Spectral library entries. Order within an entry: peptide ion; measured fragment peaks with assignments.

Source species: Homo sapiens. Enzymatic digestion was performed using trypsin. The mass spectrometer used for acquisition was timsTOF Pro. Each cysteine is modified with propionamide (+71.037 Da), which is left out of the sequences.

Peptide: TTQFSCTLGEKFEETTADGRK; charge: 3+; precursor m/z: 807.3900
240.135;63,
313.153;180 b3-H2O,
324.123;55,
331.165;88 b3,
345.153;66,
360.238;235 y3,
363.133;63 internal SCT,
450.236;112 a4,
454.224;61,
460.217;68 b4-H2O,
475.265;131 y4,
478.231;116 b4,
516.215;61,
530.227;71,
546.301;142 y5,
617.335;170,
641.328;157 y11++,
644.328;56,
647.349;224 y6,
672.301;60,
698.005;55,
721.299;88 b6-H2O,
728.680;60,
734.015;184,
734.356;677 y13++,
740.026;220 y19+++,
748.395;415 y7,
756.364;57,
771.720;55,
774.371;116,
786.704;114,
787.046;187,
787.368;70,
787.710;125,
790.904;103 y14++,
791.400;139 y14++ isotope,
801.703;99 precursor-NH3+++,
801.722;119,
809.333;70,
809.633;73,
815.473;134,
832.418;66 y15-H2O++,
841.423;288 y15++,
877.432;246 y8,
879.448;94,
908.417;64,
911.372;60,
922.408;55,
928.446;261 y16++,
963.454;91 y17-NH3++,
971.966;837 y17++,
973.444;72 b17++,
993.532;71,
1006.485;132 y9,
1007.473;73,
1037.491;55,
1045.498;999 y18++,
1100.517;141 y19-H2O++,
1101.016;252 y19-NH3++,
1102.519;117,
1109.522;540 y19++,
1153.543;102 y10,
1154.554;135 y10 isotope,
1213.542;55
Conf.: 99%

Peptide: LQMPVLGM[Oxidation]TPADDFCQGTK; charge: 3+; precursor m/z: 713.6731
242.153;890 b2,
328.168;307 internal MPV,
349.186;341,
372.178;515,
373.211;330,
404.107;307,
419.195;325 internal LGM[Oxidation]T,
441.249;507,
469.207;302,
491.913;354,
514.272;317 internal PVLGM[Oxidation],
549.972;388,
552.303;487,
569.311;648 b5,
576.751;640 y10++,
578.756;507,
590.268;315 y5-NH3,
605.283;393,
607.288;372 y5,
607.354;294,
610.919;286,
611.825;463,
613.576;317,
615.314;294,
627.279;684 y11++,
627.346;281,
645.520;302,
645.755;406,
651.986;333,
664.646;354,
675.706;276,
682.398;681 b6,
683.311;364,
684.281;315,
684.404;276,
684.964;278,
691.796;546 y12-H2O++,
706.348;297,
708.678;442,
716.351;323,
723.316;393,
729.305;432 y13++,
739.411;658 b7,
753.325;304,
754.351;411 y6,
756.354;434,
797.339;330,
832.323;284,
853.365;338,
865.905;278,
871.348;286,
875.907;525,
883.914;310 y16++,
888.459;278,
941.424;372,
954.547;453,
955.878;343,
984.404;700 y8,
987.507;297 b9,
989.448;307,
1152.476;520,
1152.513;999 y10,
1153.495;908,
1155.488;440
Conf.: 99%

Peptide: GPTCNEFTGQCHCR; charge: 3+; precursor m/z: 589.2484
276.105;108,
289.098;270 internal CN,
341.100;110,
349.167;316 y2,
350.448;122,
360.151;108,
360.160;116,
386.649;136,
409.490;110,
418.140;191 internal CNE,
423.180;270 y6++,
462.702;171,
473.709;359 y7++,
486.220;489 y3,
489.239;140,
491.711;125,
499.214;118,
517.542;198,
537.886;113 y12+++,
547.742;305,
548.236;200,
551.223;130,
552.896;135,
556.791;107,
570.235;118 y13+++,
570.575;247,
571.245;133,
575.630;125,
577.559;111,
583.240;112 precursor-H2O+++,
602.759;245 y9-H2O++,
606.107;149,
628.238;142,
644.247;131,
652.259;195,
660.270;999 y4,
668.786;322 y10++,
669.217;171,
669.285;375 y10++ isotope,
673.260;177 b6,
673.274;224,
679.294;134,
695.790;126,
696.286;133,
725.789;125,
733.272;122,
739.275;115,
755.807;485 y11++,
756.295;144,
757.301;148,
763.841;110,
788.319;266,
788.337;141 y5,
797.815;129 y12-NH3++,
806.326;515 y12++,
806.344;108,
806.831;643 y12++ isotope,
828.309;118 y6-NH3,
845.347;754 y6,
946.398;766 y7,
1093.460;217 y8,
1094.478;155,
1222.483;171,
1336.551;266 y10
Conf.: 99%

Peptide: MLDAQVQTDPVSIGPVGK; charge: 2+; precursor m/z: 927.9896
300.157;52 internal LDA,
315.132;220 internal DAQ,
356.193;70 internal QVQ,
360.160;351 b3,
400.258;245 y4,
414.199;187 internal DAQV,
428.213;124 internal LDAQ,
430.212;48,
431.197;274 b4,
446.172;106,
447.167;48,
448.224;272,
457.279;999 y5,
459.226;68,
527.278;126,
530.267;61,
531.265;110,
541.254;144 b5-H2O,
542.228;93 b5-NH3,
542.241;56,
545.242;167,
547.289;51,
559.255;680 b5,
569.281;56,
570.265;116,
570.362;343 y6,
572.275;53,
613.307;146,
615.300;52,
630.327;179 a6,
640.310;66 b6-H2O,
641.295;201 b6-NH3,
643.304;85,
657.395;696 y7,
658.324;962 b6,
703.888;74 y14-H2O++,
713.387;69,
723.367;62,
741.368;85,
756.458;50 y8,
769.350;84 b7-NH3,
776.961;52,
777.457;54,
786.380;317 b7,
796.916;54 y16-H2O++,
818.928;48,
853.516;949 y9,
869.429;72 b8-H2O,
887.425;157 b8,
918.982;119 precursor-H2O++,
919.480;236 precursor-NH3++,
968.539;471 y10,
984.445;50 b9-H2O,
1002.452;353 b9,
1069.584;779 y11,
1179.638;113 y12-H2O,
1180.628;211 y12-NH3,
1182.624;73,
1197.643;915 y12,
1198.566;102 b11,
1296.712;483 y13,
1380.679;92 b13-H2O,
1398.686;82 b13,
1424.767;100 y14
Conf.: 99%